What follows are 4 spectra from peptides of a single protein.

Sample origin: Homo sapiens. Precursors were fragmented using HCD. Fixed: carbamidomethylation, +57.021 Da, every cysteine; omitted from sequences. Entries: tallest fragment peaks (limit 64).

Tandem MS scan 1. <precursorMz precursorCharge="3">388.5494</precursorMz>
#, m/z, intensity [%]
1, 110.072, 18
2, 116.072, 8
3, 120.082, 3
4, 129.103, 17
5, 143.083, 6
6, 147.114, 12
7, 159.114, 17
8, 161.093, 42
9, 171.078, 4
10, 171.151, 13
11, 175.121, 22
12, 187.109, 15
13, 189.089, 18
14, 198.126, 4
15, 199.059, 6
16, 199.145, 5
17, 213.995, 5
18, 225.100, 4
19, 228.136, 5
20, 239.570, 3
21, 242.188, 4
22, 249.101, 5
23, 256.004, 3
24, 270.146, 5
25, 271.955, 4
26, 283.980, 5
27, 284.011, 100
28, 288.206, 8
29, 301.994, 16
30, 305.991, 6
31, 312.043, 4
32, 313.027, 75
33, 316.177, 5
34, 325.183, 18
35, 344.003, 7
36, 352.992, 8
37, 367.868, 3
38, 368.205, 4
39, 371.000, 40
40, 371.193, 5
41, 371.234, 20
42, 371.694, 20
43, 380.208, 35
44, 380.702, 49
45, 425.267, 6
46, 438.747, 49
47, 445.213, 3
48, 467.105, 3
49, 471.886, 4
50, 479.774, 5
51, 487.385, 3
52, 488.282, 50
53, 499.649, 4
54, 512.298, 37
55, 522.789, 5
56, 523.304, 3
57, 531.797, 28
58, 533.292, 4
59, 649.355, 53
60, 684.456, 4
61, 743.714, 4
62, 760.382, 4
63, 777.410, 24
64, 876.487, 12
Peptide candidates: {"TSVVQHSHLR": "99%"}
Explained peaks: 649.355 [y5+]; 488.282 [y8++]; 380.702 [y6-NH3++]; 438.747 [y7++]; 161.093 [a2+]; 512.298 [y4+]; 380.208 [y6-H2O++]; 531.797 [y9++]; 175.121 [y1+]; 110.072 [Imm-H]; 325.183 [y5++]; 189.089 [b2+]; 159.114 [internal SV-CO]; 187.109 [internal SV]; 171.151 [internal VV-CO]; 876.487 [y7+]; 288.206 [y2+]; 425.267 [y3+]; 316.177 [y5-H2O++]; 199.145 [internal VV]; 522.789 [y9-H2O++]; 228.136 [internal VQ]; 270.146 [b3-H2O+]; 171.078 [b2-H2O+]; 225.100 [internal HS]

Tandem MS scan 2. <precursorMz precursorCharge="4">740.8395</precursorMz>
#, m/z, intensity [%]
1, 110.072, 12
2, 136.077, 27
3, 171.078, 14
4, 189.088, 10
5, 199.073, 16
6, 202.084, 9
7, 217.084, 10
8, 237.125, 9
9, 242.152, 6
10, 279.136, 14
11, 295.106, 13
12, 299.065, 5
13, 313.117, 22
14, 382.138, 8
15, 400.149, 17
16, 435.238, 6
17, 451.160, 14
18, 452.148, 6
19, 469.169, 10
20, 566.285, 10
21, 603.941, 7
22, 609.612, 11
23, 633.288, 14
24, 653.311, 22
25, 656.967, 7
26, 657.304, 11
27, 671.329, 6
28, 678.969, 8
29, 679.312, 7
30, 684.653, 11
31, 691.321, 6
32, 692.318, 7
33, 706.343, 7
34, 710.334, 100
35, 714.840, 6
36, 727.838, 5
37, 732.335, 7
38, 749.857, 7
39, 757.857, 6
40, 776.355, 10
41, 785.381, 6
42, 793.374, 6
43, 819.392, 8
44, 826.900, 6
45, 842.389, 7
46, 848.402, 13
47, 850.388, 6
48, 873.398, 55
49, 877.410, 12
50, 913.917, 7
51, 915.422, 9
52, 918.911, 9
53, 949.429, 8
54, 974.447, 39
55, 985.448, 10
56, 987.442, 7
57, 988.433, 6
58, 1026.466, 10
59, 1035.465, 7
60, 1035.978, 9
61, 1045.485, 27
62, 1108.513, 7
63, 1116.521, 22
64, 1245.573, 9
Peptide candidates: {"ESNSSLQLQHHDTTHEAATYGSMRPY": "99%"}
Explained peaks: 710.334 [y6+]; 873.398 [y7+]; 974.447 [y8+]; 1045.485 [y9+]; 136.077 [Imm-Y]; 313.117 [b3-H2O+]; 1116.521 [y10+]; 653.311 [y5+]; 400.149 [b4-H2O+]; 199.073 [b2-H2O+]; 279.136 [y2+]; 848.402 [y22+++]; 877.410 [y23+++]; 110.072 [Imm-H]; 985.448 [b18-NH3++]; 566.285 [y4+]; 189.088 [a2+]; 217.084 [b2+]; 202.084 [internal SN]; 915.422 [y24+++]; 1035.978 [b19-NH3++]; 1245.573 [y11+]; 918.911 [y16++]; 819.392 [y21+++]; 949.429 [b17-H2O++]; 987.442 [y17++]; 913.917 [b16-H2O++]; 842.389 [b8-NH3+]; 692.318 [y6-H2O+]; 1035.465 [b19-H2O++]; 850.388 [y15++]; 435.238 [y3+]; 242.152 [internal LQ]

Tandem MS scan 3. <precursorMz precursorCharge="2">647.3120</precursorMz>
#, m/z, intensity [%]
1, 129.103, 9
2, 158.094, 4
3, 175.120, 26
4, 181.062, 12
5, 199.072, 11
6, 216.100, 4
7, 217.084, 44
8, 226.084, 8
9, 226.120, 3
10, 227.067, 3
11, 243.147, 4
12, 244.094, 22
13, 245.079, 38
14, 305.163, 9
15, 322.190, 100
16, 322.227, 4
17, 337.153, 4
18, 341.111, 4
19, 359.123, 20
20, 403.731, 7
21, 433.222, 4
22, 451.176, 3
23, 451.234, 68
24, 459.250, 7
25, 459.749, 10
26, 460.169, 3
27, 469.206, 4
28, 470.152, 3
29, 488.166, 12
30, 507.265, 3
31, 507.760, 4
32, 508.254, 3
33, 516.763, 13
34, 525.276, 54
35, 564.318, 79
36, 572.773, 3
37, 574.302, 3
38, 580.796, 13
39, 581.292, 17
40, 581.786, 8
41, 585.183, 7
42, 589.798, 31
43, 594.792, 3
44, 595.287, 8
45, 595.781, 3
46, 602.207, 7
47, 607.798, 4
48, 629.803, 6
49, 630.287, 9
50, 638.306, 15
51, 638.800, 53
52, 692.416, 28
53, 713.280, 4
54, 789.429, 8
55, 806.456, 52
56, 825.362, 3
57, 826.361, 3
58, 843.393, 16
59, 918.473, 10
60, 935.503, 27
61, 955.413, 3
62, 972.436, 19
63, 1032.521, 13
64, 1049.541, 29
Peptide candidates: {"DENENKIEFR": "99%"}
Explained peaks: 322.190 [y2+]; 564.318 [y4+]; 451.234 [y3+]; 525.276 [y8++]; 638.800 [precursor-NH3++]; 806.456 [y6+]; 217.084 [a2+]; 245.079 [b2+]; 589.798 [y9++]; 1049.541 [y8+]; 692.416 [y5+]; 935.503 [y7+]; 175.120 [y1+]; 244.094 [internal EN]; 359.123 [b3+]; 972.436 [b8+]; 581.292 [y9-H2O++ 13C]; 843.393 [b7+]; 638.306 [precursor-H2O++]; 580.796 [y9-H2O++]; 1032.521 [y8-NH3+]; 516.763 [y8-NH3++]; 488.166 [b4+]; 918.473 [y7-NH3+]; 305.163 [y2-NH3+]; 789.429 [y6-NH3+]; 226.084 [internal EN-H2O]; 585.183 [b5-NH3+]; 602.207 [b5+]; 403.731 [y6++]; 459.250 [y7-H2O++]; 158.094 [y1-NH3+]; 243.147 [internal NK]; 341.111 [b3-H2O+]; 433.222 [y3-H2O+]; 216.100 [internal EN-CO]; 713.280 [b6-NH3+]; 460.169 [a4+]; 955.413 [b8-NH3+]; 826.361 [b7-NH3+]; 470.152 [b4-H2O+]; 227.067 [b2-H2O+]

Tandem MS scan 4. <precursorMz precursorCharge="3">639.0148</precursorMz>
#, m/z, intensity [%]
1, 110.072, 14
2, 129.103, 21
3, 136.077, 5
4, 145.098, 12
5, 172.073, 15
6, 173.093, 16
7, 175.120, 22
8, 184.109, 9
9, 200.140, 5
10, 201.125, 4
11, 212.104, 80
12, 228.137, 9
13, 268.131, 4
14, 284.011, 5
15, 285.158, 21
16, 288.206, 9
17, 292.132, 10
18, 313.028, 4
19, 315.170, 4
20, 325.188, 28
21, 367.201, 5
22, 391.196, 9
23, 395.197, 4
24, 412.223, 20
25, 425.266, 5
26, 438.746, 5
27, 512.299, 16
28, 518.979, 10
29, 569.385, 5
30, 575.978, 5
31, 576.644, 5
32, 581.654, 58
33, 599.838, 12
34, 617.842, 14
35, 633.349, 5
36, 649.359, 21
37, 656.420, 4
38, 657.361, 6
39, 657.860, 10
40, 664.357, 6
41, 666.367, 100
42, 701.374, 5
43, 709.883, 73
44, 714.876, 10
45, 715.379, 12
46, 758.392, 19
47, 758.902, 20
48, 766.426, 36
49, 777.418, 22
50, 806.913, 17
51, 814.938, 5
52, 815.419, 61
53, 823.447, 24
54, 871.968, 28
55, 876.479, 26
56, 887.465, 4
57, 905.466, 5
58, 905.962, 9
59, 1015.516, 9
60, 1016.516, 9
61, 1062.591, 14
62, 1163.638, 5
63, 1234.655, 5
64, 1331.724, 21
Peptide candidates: {"ATPNISPATSVVQHSHLR": "99%"}
Explained peaks: 666.367 [y12++]; 212.104 [internal PN]; 709.883 [y13++]; 581.654 [y16+++]; 766.426 [y14++]; 871.968 [y16++]; 325.188 [internal PNI]; 876.479 [y7+]; 823.447 [y15++]; 175.120 [y1+]; 777.418 [y6+]; 649.359 [y5+]; 1331.724 [y12+]; 412.223 [internal PNIS]; 173.093 [b2+]; 512.299 [y4+]; 1062.591 [y9+]; 110.072 [Imm-H]; 617.842 [y11++]; 145.098 [a2+]; 657.860 [y12-NH3++]; 228.137 [internal NI]; 288.206 [y2+]; 184.109 [internal PN-CO]; 657.361 [y12-H2O++]; 200.140 [internal NI-CO]; 701.374 [y13-NH3++]; 438.746 [y7++]; 1163.638 [y10+]; 814.938 [y15-NH3++]; 425.266 [y3+]; 315.170 [internal NIS]; 201.125 [internal IS]

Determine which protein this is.
BTB/POZ domain-containing protein KCTD3 (KCTD3, Q9Y597).

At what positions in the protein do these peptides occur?
ATPNISPATSVVQHSHLR (607-624), TSVVQHSHLR (615-624), ESNSSLQLQHHDTTHEAATYGSMRPY (625-650), DENENKIEFR (745-754).

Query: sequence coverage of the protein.
Coverage by residue: 54 of 815 (7%).